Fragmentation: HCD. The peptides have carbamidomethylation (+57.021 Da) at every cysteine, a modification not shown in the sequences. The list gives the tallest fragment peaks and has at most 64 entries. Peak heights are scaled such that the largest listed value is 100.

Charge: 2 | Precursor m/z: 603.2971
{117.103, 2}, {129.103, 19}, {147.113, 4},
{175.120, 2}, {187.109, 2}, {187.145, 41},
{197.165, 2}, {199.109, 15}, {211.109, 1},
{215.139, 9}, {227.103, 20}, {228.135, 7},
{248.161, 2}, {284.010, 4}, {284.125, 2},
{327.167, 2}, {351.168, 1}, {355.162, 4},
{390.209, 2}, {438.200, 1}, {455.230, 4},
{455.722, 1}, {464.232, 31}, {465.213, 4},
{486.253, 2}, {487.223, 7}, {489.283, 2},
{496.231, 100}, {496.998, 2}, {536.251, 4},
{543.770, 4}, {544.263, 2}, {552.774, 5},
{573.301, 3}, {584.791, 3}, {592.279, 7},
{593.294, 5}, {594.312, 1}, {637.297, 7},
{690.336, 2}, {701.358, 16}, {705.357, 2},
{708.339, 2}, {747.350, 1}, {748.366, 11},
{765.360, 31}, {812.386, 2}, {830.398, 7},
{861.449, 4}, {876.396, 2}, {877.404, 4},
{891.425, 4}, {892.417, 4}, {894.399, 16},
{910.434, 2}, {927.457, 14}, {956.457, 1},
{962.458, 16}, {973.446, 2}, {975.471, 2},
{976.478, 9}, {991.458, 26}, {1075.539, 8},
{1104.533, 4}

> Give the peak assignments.
147.113 is y(1), 351.168 is y(3), 465.213 is y(4), 536.251 is y(5), 637.297 is y(6), 708.339 is y(7), 765.360 is y(8), 894.399 is y(9), 991.458 is y(10), 496.231 is y(10)(2+), 1104.533 is y(11), 552.774 is y(11)(2+), 215.139 is b(2), 129.103 is y(1)-18, 573.301 is y(6)-64, 690.336 is y(7)-18, 701.358 is y(8)-64, 747.350 is y(8)-18, 830.398 is y(9)-64, 876.396 is y(9)-18, 927.457 is y(10)-64, 973.446 is y(10)-18, 464.232 is y(10)-64(2+), 487.223 is y(10)-18(2+), 543.770 is y(11)-18(2+), 544.263 is y(11)-17(2+), 187.145 is a(2), 199.109 is int(PE-28), 227.103 is int(PE), 284.125 is int(PEG), 355.162 is int(PEGA)

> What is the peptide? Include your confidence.
TLPEGATANGM[+15.9949]K [99%]

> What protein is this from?
Solute carrier family 22 member 23 (SLC22A23, A1A5C7), residues 673 to 684.

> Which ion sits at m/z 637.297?
The peak at m/z 637.297 belongs to y(6), i.e. the last 6 residues (TANGMK), charge 1+.